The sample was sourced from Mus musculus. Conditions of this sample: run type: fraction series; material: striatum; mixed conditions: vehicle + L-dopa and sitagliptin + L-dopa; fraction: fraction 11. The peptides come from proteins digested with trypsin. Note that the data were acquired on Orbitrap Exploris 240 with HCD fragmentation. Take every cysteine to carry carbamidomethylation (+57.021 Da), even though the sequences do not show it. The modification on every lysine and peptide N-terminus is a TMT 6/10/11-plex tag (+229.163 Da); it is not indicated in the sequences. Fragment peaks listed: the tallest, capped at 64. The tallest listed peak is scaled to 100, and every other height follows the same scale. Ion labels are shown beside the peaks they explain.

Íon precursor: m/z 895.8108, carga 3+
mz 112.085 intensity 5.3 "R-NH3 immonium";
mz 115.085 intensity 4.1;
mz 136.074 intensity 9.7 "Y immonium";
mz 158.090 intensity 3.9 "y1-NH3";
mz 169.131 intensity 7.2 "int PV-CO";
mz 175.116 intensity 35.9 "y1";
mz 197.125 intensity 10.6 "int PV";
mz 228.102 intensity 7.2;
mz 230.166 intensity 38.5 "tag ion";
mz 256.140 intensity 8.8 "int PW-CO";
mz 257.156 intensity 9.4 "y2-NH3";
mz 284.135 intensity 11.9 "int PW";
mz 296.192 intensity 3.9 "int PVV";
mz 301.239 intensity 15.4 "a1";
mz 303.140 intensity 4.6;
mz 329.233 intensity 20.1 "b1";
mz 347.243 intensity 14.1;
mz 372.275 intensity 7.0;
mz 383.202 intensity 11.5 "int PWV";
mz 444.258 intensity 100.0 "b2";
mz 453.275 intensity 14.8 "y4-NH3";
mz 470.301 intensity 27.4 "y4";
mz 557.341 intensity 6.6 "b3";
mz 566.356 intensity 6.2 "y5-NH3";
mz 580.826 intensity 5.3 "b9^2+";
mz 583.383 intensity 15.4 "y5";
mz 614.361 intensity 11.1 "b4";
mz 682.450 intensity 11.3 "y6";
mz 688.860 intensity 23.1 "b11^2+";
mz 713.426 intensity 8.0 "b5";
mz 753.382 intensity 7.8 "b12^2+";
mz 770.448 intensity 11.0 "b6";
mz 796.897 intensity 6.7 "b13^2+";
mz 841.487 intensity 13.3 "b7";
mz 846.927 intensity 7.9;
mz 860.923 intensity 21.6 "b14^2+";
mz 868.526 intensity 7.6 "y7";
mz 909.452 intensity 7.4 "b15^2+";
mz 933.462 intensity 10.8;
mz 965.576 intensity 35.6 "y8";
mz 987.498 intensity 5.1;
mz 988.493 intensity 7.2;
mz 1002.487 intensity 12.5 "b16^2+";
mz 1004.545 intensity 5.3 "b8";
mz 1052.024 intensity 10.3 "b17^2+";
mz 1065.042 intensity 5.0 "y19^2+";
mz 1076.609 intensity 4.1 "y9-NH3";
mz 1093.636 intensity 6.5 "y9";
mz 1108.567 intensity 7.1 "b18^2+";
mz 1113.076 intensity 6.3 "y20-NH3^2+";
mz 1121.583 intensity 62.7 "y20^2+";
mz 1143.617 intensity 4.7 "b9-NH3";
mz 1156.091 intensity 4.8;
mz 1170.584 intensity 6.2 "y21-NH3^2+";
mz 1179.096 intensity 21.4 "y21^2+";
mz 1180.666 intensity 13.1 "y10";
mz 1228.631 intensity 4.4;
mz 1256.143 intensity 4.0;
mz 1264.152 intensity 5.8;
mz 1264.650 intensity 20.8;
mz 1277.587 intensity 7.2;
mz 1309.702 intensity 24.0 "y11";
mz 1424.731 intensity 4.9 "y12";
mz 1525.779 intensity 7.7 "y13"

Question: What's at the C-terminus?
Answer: The residue is arginine (R).

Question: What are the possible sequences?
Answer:
1) VN(deam)LGVGAYRTDESQPWVLPVVR: 99%